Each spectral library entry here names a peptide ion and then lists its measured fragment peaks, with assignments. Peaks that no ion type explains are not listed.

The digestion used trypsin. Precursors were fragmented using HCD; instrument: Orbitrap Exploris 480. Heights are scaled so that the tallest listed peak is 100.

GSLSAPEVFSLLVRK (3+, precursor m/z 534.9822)
117.066 13 a(2)
120.082 17 imm(F)
129.103 17 y(1)-18
145.062 13 b(2)
173.130 11 int(SL-28)
201.124 12 int(SL)
227.105 25 int(PE)
240.135 21 b(3)-18
326.171 21 int(PEV)
481.316 9 y(8)^2
515.372 16 y(4)
545.831 12 y(9)^2
594.363 100 y(10)^2
628.458 11 y(5)
629.882 27 y(11)^2
673.399 30 y(12)^2
715.487 27 y(6)
862.549 52 y(7)
961.621 31 y(8)
1090.671 13 y(9)
Match confidence: near certain

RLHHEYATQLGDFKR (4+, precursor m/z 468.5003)
101.071 34 imm(Q)
110.072 31 imm(H)
120.082 20 imm(F)
136.077 14 imm(Y)
175.120 36 y(1)
225.647 19 y(3)^2
272.659 7 b(4)^2
283.163 8 y(4)^2
303.217 11 y(2)
337.182 29 b(5)^2
368.208 10 y(6)^2
407.254 26 b(3)
418.712 29 b(6)^2
450.283 28 y(3)
454.233 43 b(7)^2
464.244 7 p-17^4
464.492 12 p-17^4+i
464.746 9 p-17^4+2i
495.751 61 b(8)-18^2
504.758 32 b(8)^2
544.311 10 b(4)
559.781 14 b(9)-18^2
565.312 22 y(4)
568.786 26 b(9)^2
604.327 11 y(5)-18
622.336 100 y(5)
673.360 11 b(5)
735.423 28 y(6)
990.502 7 b(8)-18
991.507 8 b(8)-18+i
Match confidence: near certain

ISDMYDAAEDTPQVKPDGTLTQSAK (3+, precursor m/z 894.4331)
104.054 13 imm(M)
129.103 25 y(1)-18
136.077 12 imm(Y)
147.114 7 y(1)
173.130 24 a(2)
201.125 20 b(2)
218.153 8 y(2)
219.081 8 int(DM-28)
226.121 12 int(PQ)
247.077 11 int(DM)
267.117 7 int(MY-28)
279.101 6 int(YD)
295.115 6 int(MY)
298.143 25 b(3)-18
305.184 9 y(3)
316.152 100 b(3)
325.190 18 int(PQV)
334.107 21 int(SDM)
410.141 9 int(DMY)
419.202 12 a(4)
447.196 12 b(4)
453.284 10 int(PQVK)
497.172 16 int(SDMY)
525.168 7 int(DMYD)
534.289 10 y(5)
582.265 12 a(5)
610.267 6 b(5)
725.291 11 b(6)
735.407 64 y(14)^2
777.416 8 y(15)-17^2
785.932 46 y(15)^2
805.453 31 y(8)
843.447 22 y(16)^2
899.457 10 y(17)-17^2
907.966 31 y(17)^2
943.488 67 y(18)^2
970.498 6 y(19)-17^2
979.004 56 y(19)^2
999.527 9 y(10)-18
1017.528 87 y(10)
1027.519 13 y(20)-18^2
1036.525 100 y(20)^2
1109.041 6 y(21)-18^2
1118.057 54 y(21)^2
1118.550 85 y(21)^2+i
1145.625 42 y(11)
1183.578 19 y(22)^2
1241.093 18 y(23)^2
1241.588 31 y(23)^2+i
1284.596 27 y(24)^2
1469.799 28 y(14)
Match confidence: near certain